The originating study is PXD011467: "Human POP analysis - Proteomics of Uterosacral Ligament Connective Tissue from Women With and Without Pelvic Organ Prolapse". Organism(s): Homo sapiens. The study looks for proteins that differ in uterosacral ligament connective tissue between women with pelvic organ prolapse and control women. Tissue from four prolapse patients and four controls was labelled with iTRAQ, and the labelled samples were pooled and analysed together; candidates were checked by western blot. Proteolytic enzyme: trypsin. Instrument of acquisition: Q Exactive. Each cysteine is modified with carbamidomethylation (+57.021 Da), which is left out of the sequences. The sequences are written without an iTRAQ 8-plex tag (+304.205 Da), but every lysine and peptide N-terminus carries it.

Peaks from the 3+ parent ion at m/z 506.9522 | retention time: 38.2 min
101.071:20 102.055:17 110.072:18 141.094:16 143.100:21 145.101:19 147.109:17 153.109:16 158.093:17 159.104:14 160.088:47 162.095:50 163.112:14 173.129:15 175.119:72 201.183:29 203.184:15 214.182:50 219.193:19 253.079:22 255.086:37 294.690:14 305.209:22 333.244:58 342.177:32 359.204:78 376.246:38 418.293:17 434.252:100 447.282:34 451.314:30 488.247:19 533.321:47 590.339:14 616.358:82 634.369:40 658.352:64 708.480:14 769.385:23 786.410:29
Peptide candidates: {"EVTVQGLEPSR": "99%"}
Error: -0.6 ppm
Cleavages seen: 8 of 10
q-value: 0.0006
From protein: Tenascin-X (TNXB, P22105)
Observed mass: 1517.835 Da
Residues whose order the peaks leave open: G6-L7, P9-S10
Annotation: {"101.071": "imm. Q", "102.055": "imm. E", "158.093": "y1-NH3", "175.119": "y1", "342.177": "y3-NH3", "359.204": "y3", "434.252": "b1", "488.247": "y4", "533.321": "b2", "616.358": "b3-H2O", "634.369": "b3", "658.352": "y6", "769.385": "y7-NH3", "786.410": "y7"}